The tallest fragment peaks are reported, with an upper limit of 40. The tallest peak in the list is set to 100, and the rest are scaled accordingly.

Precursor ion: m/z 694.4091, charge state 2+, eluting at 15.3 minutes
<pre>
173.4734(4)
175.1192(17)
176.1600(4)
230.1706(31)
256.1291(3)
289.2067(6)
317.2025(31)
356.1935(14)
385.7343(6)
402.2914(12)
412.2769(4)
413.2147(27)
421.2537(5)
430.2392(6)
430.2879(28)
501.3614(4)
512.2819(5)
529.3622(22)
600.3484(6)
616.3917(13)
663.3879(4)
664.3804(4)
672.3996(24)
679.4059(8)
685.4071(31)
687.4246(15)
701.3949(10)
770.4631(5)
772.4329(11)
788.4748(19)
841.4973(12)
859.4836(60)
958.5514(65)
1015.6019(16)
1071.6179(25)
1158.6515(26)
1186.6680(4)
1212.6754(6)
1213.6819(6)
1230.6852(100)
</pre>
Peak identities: 175.1192 (y1), 230.1706 (tag ion), 256.1291 (int GPT), 289.2067 (a1), 317.2025 (b1), 356.1935 (y3-NH3), 402.2914 (a2), 412.2769 (b2-H2O), 413.2147 (y4-NH3), 430.2392 (y4), 430.2879 (b2), 501.3614 (a3), 512.2819 (y5-NH3), 600.3484 (y6), 616.3917 (b4), 685.4071 (precursor-H2O^2), 687.4246 (b5), 701.3949 (y7), 770.4631 (b6-H2O), 772.4329 (y8), 788.4748 (b6), 841.4973 (b7-H2O), 1015.6019 (b9), 1071.6179 (y11)
Potential peptides:
  [TMT6plex]-SIVSATAVGPTR 99%
Molecular formula: C57[13C]4H107N16[15N]O19
Calculated monoisotopic mass: 1386.8034 Da
Mass error: +0.2 ppm
Backbone bonds with an ion: 8 of 11
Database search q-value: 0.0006
Cleavage: one end was not made by the enzyme
Order taken from the database: V3-S4, A7-V8, P10-T11

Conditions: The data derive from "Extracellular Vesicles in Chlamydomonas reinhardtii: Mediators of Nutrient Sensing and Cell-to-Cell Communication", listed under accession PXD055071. Source organism: Chlamydomonas reinhardtii. Sample details: material: extracellular vesicles from culture medium. Proteolysis was carried out with trypsin. Instrument = Orbitrap Fusion; fragmentation = HCD.